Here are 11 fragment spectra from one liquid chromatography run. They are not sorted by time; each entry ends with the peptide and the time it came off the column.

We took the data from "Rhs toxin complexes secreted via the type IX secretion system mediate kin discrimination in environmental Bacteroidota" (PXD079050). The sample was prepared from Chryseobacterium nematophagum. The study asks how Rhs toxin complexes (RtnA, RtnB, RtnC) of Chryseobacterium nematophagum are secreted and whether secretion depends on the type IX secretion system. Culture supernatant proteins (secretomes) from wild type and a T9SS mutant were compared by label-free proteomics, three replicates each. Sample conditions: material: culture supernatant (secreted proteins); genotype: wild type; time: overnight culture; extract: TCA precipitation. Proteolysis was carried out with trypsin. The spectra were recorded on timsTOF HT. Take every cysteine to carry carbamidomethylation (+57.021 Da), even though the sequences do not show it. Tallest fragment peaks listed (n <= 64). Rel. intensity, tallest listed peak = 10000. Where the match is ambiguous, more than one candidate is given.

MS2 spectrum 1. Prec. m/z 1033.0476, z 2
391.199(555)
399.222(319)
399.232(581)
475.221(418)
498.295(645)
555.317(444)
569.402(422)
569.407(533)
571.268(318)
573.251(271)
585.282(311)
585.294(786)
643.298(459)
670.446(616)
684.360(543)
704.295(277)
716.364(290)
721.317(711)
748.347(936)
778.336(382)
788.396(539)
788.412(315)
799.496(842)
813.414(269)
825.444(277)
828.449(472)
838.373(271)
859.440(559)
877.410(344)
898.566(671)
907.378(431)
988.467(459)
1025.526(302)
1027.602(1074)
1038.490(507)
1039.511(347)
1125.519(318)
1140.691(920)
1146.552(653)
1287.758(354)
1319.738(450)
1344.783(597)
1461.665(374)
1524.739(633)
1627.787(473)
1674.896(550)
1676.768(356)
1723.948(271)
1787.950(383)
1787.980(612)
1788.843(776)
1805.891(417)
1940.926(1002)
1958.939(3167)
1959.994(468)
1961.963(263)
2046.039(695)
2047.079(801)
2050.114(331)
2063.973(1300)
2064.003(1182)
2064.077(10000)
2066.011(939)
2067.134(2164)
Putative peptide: NYLSNEGFIEVETPVLIK
Certainty: 0.99
Ion assignments: {"b3": 391.199, "y5": 569.402, "y6": 670.446, "b6-17": 704.295, "b6": 721.317, "b7": 778.336, "y7": 799.496, "y8": 898.566, "y9": 1027.602, "b9": 1038.490, "y10": 1140.691, "y11": 1287.758, "y12": 1344.783, "y15": 1674.896, "y16": 1787.980, "b16": 1805.891}
Recorded at 56.4 min

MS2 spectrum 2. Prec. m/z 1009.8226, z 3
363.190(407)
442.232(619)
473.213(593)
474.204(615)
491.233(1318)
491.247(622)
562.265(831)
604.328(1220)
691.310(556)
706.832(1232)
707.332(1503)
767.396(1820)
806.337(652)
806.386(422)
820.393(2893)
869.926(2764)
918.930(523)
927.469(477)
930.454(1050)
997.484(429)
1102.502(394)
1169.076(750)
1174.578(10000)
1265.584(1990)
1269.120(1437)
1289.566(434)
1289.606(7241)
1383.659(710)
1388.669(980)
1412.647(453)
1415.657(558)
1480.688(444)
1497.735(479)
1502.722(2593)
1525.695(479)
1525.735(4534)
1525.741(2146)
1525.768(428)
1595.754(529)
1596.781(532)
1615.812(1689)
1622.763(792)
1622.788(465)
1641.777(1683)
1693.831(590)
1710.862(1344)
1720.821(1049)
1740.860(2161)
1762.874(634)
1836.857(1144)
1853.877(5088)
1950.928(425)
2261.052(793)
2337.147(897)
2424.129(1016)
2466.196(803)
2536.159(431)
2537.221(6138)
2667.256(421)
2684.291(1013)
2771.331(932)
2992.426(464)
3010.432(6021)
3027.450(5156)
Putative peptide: AANSFAEDKPAYFLNVDPFYYIQTDK
Certainty: 0.99
Ion assignments: {"y3": 363.190, "internal-LNVD": 442.232, "b5-18": 473.213, "b5-17": 474.204, "b5": 491.233, "y4": 491.247, "b6": 562.265, "y5": 604.328, "b7": 691.310, "b13^2": 706.832, "b13^2 13C": 707.332, "y6": 767.396, "b8": 806.337, "b15^2": 820.393, "b16^2": 869.926, "b17-17^2": 918.930, "y7": 930.454, "y19^2": 1169.076, "y9": 1174.578, "b12": 1265.584, "b22^2": 1269.120, "y10": 1289.606, "b24^2": 1383.659, "y11": 1388.669, "b13": 1412.647, "a14": 1497.735, "y12": 1502.722, "b14": 1525.735, "y13": 1615.812, "b15-17": 1622.763, "b16-18": 1720.821, "y14": 1762.874, "b17-17": 1836.857, "b17": 1853.877, "b18": 1950.928, "b20": 2261.052, "y19": 2337.147, "b21": 2424.129, "y20": 2466.196, "b22": 2537.221, "y22-17": 2667.256, "y22": 2684.291, "y23": 2771.331, "precursor": 3027.450}
Recorded at 60.8 min

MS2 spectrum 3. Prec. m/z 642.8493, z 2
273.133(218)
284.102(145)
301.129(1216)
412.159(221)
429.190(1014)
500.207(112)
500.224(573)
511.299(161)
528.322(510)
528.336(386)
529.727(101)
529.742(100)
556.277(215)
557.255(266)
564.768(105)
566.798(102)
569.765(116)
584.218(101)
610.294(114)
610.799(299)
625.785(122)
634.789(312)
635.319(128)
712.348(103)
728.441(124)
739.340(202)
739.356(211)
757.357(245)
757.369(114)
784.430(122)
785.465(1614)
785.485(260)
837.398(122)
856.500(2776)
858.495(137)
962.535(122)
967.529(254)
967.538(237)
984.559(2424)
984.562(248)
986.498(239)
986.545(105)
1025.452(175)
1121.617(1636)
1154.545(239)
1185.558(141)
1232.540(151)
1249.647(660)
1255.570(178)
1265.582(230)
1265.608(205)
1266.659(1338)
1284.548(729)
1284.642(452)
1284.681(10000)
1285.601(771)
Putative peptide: YHQAGSIPQKR
Certainty: 0.99
Ion assignments: {"a2": 273.133, "b2": 301.129, "b3-17": 412.159, "b3": 429.190, "b4": 500.224, "y4-17": 511.299, "y4": 528.322, "y6": 728.441, "b7-18": 739.356, "b7": 757.369, "y7": 785.465, "b8-17": 837.398, "y8": 856.500, "y9-17": 967.529, "y9": 984.559, "y10": 1121.617, "precursor": 1284.681}
Recorded at 17.2 min

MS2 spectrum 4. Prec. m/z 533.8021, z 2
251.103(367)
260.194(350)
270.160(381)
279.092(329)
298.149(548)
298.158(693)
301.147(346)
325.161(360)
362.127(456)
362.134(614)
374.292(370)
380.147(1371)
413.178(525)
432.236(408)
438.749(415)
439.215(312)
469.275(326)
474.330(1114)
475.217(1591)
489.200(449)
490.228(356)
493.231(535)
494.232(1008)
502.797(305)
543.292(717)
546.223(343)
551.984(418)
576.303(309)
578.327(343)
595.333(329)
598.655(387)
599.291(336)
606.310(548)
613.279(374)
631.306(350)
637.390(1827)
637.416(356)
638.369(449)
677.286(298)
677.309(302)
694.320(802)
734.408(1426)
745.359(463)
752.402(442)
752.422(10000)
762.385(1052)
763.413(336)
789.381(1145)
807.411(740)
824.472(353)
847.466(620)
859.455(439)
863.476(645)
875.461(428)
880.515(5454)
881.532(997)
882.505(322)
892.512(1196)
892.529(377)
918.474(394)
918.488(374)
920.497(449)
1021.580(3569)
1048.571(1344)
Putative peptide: WKDYTLLK
Certainty: 0.99
Ion assignments: {"y2": 260.194, "b2-17": 298.158, "internal-DYT-18": 362.134, "internal-DYT": 380.147, "b3-17": 413.178, "y4": 474.330, "internal-DYTL": 493.231, "y5": 637.390, "b5-17": 677.286, "b5": 694.320, "y6-18": 734.408, "y6": 752.422, "b6-18": 789.381, "b6": 807.411, "y7-17": 863.476, "y7": 880.515, "b7": 920.497}
Recorded at 32.7 min

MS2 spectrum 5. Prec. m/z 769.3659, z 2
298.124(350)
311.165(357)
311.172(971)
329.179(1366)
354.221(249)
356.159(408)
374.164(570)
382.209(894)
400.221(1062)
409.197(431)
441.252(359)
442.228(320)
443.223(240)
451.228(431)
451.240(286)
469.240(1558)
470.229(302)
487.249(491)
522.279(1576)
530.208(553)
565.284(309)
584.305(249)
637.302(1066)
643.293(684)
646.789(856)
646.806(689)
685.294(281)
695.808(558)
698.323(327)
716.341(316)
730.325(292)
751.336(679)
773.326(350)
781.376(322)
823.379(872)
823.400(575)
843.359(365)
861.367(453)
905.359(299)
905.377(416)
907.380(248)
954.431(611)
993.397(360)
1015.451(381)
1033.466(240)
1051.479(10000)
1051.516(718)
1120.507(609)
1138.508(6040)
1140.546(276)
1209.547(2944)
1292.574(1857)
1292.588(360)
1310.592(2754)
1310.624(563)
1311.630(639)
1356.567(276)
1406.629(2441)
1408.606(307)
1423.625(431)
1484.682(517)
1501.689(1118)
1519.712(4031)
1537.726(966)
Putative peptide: INTASPMWDLMMK
Certainty: 0.99
Ion assignments: {"b3-18": 311.172, "b3": 329.179, "internal-NTAS": 374.164, "b4-18": 382.209, "b4": 400.221, "y3": 409.197, "b5-18": 469.240, "b5-17": 470.229, "b5": 487.249, "y4": 522.279, "internal-PMWD": 530.208, "b6": 584.305, "y5": 637.302, "internal-PMWDL": 643.293, "y11-18^2": 646.789, "b7-17": 698.323, "y6": 823.379, "y7": 954.431, "y8-18": 1033.466, "y8": 1051.479, "y9-18": 1120.507, "y9": 1138.508, "y10": 1209.547, "y11-18": 1292.588, "y11": 1310.592, "y12-18": 1406.629, "precursor": 1537.726}
Recorded at 51.6 min

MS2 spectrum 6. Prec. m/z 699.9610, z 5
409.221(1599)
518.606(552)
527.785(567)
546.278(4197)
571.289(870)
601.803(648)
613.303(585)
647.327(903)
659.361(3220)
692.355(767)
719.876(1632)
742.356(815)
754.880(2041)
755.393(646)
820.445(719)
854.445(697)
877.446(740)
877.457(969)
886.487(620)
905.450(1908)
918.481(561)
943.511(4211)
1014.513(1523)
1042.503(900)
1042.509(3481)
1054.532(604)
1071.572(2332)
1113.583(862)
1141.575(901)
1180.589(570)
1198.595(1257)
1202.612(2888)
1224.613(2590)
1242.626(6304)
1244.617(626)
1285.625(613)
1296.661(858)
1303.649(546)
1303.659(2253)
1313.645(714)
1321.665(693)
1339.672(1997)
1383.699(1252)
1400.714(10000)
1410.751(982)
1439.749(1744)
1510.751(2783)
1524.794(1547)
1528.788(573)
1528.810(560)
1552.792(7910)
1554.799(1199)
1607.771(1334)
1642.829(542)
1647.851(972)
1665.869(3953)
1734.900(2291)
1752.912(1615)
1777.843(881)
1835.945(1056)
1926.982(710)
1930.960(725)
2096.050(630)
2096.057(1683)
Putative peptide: TGTNDRFIHVTPVNLSTNQPTMQGNIIHAYR
Certainty: 0.99
Ion assignments: {"y3": 409.221, "y4": 546.278, "b10^2": 571.289, "y10^2": 601.803, "b11-17^2": 613.303, "y5": 659.361, "y12-17^2": 692.355, "b13^2": 719.876, "a8": 877.457, "y7": 886.487, "b8": 905.450, "b17-18^2": 918.481, "y8": 943.511, "a9": 1014.513, "b9": 1042.509, "y9-17": 1054.532, "y9": 1071.572, "a10": 1113.583, "b10": 1141.575, "y10": 1202.612, "b11-18": 1224.613, "b11": 1242.626, "y11": 1303.659, "b12-18": 1321.665, "b12": 1339.672, "y12-17": 1383.699, "y12": 1400.714, "y13-18": 1510.751, "a14": 1524.794, "y13": 1528.788, "b14": 1552.792, "y14": 1642.829, "b15-18": 1647.851, "b15": 1665.869, "b16-18": 1734.900, "b16": 1752.912, "b17-18": 1835.945, "b19": 2096.050}
Recorded at 42.2 min

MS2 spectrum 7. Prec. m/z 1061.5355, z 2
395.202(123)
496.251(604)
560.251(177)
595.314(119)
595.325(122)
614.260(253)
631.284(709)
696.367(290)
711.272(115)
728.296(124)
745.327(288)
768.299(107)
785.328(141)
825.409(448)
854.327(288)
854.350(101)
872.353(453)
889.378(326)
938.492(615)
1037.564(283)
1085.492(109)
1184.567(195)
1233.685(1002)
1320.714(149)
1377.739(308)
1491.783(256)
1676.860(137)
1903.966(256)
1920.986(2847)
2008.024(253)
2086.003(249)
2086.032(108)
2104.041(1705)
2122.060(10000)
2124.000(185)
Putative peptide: NSPFNANGSPVVIETVTYGR
Certainty: 0.99
Ion assignments: {"y3": 395.202, "y4": 496.251, "b5": 560.251, "y5": 595.325, "b6-17": 614.260, "b6": 631.284, "y6": 696.367, "b7-17": 728.296, "b7": 745.327, "b8-17": 785.328, "y7": 825.409, "b9-17": 872.353, "b9": 889.378, "y8": 938.492, "y9": 1037.564, "b11": 1085.492, "b12": 1184.567, "y11": 1233.685, "y12": 1320.714, "y13": 1377.739, "y14": 1491.783, "y16": 1676.860, "y18-17": 1903.966, "y18": 1920.986, "y19": 2008.024, "precursor": 2122.060}
Recorded at 46.0 min

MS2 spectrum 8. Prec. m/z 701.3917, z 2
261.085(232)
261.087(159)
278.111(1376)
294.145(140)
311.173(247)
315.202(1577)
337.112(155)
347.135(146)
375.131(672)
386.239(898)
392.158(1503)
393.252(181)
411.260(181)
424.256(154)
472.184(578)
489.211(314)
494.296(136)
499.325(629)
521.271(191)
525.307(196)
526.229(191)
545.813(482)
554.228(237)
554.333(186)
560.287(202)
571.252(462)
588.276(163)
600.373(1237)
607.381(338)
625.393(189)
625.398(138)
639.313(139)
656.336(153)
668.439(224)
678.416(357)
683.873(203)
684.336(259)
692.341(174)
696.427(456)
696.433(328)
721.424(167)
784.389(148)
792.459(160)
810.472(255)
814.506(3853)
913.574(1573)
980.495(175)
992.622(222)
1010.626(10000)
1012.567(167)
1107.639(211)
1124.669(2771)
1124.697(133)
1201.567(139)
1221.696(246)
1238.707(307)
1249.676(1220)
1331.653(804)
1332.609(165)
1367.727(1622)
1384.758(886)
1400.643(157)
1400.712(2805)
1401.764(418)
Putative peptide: YNNPVLTTLAPAK
Certainty: 0.99
Ion assignments: {"b2-17": 261.087, "b2": 278.111, "internal-NPV": 311.173, "y3": 315.202, "b3-17": 375.131, "y4": 386.239, "b3": 392.158, "internal-PVLT": 411.260, "internal-NPVL": 424.256, "b4-17": 472.184, "b4": 489.211, "y5": 499.325, "a5": 560.287, "b5-17": 571.252, "b5": 588.276, "y6": 600.373, "internal-PVLTTL": 625.393, "b6-17": 684.336, "y8": 814.506, "y9": 913.574, "y10-18": 992.622, "y10": 1010.626, "y11-17": 1107.639, "y11": 1124.669, "y12-17": 1221.696, "y12": 1238.707}
Recorded at 41.3 min

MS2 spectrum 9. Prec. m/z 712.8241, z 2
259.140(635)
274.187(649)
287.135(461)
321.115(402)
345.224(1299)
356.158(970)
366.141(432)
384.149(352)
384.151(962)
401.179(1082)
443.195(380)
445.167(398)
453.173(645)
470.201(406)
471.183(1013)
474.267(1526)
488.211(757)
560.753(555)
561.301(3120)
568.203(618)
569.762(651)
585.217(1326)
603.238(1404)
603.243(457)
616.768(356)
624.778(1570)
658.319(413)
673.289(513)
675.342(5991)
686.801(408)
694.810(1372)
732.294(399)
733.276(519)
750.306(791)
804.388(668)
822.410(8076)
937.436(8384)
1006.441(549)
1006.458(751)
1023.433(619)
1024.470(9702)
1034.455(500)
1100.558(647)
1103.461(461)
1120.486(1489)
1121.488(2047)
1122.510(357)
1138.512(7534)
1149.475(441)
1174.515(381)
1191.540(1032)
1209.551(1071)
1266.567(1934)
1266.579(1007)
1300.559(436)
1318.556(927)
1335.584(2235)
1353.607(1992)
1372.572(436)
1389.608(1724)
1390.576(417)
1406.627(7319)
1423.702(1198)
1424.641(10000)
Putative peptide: ASGANSDFNSEAVR
Certainty: 0.99
Ion assignments: {"a4": 259.140, "y2": 274.187, "b4": 287.135, "y3": 345.224, "b5-17": 384.151, "b5": 401.179, "b6-18": 470.201, "b6-17": 471.183, "y4": 474.267, "b6": 488.211, "y10-18^2": 560.753, "y5": 561.301, "y10^2": 569.762, "b7": 603.238, "y12-18^2": 624.778, "y6-17": 658.319, "y6": 675.342, "b8-18": 732.294, "b8-17": 733.276, "b8": 750.306, "y7": 822.410, "y8": 937.436, "y9-18": 1006.458, "y9": 1024.470, "y10-17": 1121.488, "y10": 1138.512, "y11-18": 1191.540, "y11": 1209.551, "y12": 1266.567, "y13-18": 1335.584, "y13": 1353.607, "precursor": 1424.641}
Recorded at 23.3 min

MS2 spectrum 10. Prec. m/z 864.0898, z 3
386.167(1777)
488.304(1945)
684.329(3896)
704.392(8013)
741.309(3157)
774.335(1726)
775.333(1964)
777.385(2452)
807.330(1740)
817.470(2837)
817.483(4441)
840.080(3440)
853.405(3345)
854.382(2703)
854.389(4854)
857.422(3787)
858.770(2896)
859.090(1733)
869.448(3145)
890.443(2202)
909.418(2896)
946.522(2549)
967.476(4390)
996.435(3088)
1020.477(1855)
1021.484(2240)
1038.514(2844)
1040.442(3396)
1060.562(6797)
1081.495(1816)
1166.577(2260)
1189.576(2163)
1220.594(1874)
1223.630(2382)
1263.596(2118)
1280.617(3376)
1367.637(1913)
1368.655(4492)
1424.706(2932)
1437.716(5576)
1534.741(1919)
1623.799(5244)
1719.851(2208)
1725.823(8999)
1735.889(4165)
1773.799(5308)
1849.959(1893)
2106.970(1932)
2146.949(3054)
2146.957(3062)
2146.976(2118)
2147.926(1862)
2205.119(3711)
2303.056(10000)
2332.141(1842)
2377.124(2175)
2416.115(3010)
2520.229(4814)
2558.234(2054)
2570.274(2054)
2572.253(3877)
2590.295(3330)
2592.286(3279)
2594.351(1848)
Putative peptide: VDGNPEEILAQNSYNELSQLQTK
Certainty: 0.99
Ion assignments: {"b4": 386.167, "y6": 704.392, "b7": 741.309, "y7": 817.483, "b8": 854.389, "y8": 946.522, "b9": 967.476, "b10-17": 1021.484, "b10": 1038.514, "y9": 1060.562, "b11": 1166.577, "y10": 1223.630, "b12-17": 1263.596, "b12": 1280.617, "b13": 1367.637, "y12": 1424.706, "y13-18": 1534.741, "y14": 1623.799, "y15-17": 1719.851, "b16": 1773.799, "y16": 1849.959, "y19": 2205.119}
Recorded at 51.4 min

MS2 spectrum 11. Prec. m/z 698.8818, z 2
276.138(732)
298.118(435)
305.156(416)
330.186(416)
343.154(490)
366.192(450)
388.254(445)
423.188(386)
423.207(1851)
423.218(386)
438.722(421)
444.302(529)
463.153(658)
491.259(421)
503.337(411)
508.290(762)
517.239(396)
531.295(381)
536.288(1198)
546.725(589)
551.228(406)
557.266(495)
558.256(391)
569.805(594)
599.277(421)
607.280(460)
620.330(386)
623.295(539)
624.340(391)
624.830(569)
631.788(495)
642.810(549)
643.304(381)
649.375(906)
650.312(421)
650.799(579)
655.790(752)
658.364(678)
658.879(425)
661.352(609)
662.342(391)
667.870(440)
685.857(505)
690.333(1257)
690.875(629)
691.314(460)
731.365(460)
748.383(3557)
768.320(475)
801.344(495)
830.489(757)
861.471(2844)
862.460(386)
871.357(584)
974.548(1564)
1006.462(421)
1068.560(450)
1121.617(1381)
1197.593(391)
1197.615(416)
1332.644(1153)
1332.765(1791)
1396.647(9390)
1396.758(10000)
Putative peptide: M(ox)KFIISSGELQK
Certainty: 0.99
Ion assignments: {"b2": 276.138, "y3": 388.254, "b3": 423.207, "b4": 536.288, "b5": 649.375, "y6": 661.352, "y7-17": 731.365, "y7": 748.383, "y8": 861.471, "b8-18": 862.460, "y9": 974.548, "y10": 1121.617, "precursor": 1396.758}
Recorded at 31.6 min